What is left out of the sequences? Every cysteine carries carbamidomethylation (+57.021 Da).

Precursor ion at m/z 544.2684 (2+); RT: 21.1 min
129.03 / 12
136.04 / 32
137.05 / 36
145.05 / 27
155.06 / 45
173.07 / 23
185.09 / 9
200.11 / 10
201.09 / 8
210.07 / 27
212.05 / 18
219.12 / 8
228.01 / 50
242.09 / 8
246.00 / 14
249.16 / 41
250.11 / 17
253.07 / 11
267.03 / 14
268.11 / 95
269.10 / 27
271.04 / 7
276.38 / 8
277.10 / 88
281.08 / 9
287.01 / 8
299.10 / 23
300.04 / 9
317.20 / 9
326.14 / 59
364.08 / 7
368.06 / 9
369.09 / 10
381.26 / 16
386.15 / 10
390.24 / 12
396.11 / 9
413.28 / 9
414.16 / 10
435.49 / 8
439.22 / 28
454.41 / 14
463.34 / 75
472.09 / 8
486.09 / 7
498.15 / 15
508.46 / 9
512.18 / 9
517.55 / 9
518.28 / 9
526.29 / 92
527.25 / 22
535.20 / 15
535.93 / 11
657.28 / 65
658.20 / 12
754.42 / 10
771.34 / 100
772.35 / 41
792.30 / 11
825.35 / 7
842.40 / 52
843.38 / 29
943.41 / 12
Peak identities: {"155.06": "y1", "212.05": "y2", "269.10": "y3", "326.14": "y4", "439.22": "y5", "526.29": "y6", "657.28": "y7", "771.34": "y8", "386.15": "y8++", "842.40": "y9", "943.41": "y10", "145.05": "b2", "246.00": "b3", "317.20": "b4", "137.05": "y1-H2O", "825.35": "y9-NH3", "228.01": "b3-H2O", "299.10": "b4-H2O", "414.16": "b5-NH3", "535.20": "p-H2O++", "527.25": "y6 iso1", "658.20": "y7 iso1", "772.35": "y8 iso1", "843.38": "y9 iso1"}
Assignment: GSTANMSLGGGK(+8) - 0.99
Modifications: a heavy SILAC label on K12; Chemical formula: C36[13C]6H74N12[15N]2O17S; Monoisotopic mass: 1086.5219 Da; Precursor error: +0.3 ppm; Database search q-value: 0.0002; Protein's organism: Saccharomyces cerevisiae; Observed mass: 1086.522 Da; Order taken from the database: G1-S2

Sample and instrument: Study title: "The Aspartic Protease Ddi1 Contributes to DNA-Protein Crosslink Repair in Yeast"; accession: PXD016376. Source species: Saccharomyces cerevisiae. Sample conditions: material: chromatin fraction. Digest: trypsin. Recorded with HCD fragmentation (instrument: Orbitrap Fusion). Expect fragment mass errors of up to 0.5 m/z.